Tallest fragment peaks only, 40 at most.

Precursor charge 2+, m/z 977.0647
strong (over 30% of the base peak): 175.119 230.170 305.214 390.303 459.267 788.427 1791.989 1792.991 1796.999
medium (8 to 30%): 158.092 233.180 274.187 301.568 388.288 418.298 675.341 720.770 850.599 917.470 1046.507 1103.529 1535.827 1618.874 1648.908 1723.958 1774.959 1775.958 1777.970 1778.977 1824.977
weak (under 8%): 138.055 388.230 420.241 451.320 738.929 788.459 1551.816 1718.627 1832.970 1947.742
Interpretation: (tmtpro)-IK(tmtpro)GEELSEANVR
How sure: 99%
PTMs: a TMTpro tag on the N-terminus and a TMTpro tag on K2 | Chemical formula: C72[13C]14H147N19[15N]4O27 | Precursor mass error: -2.0 ppm | Matched intensity: 45% | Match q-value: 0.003
Matched peaks: 158.09 = y1-NH3, 175.12 = y1, 274.19 = y2, 305.21 = whole tag, 388.23 = y3, 390.30 = a1, 418.30 = b1, 459.27 = y4, 675.34 = y6, 738.93 = b8-H2O++, 788.43 = y7, 850.60 = b2, 917.47 = y8, 1046.51 = y9, 1103.53 = y10, 1535.83 = y11

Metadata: The sample originates from Rattus norvegicus. Sample details: material: whole brain. Proteins were cut into peptides with trypsin. The fragmentation method was HCD, and the measurements were made on Orbitrap Fusion.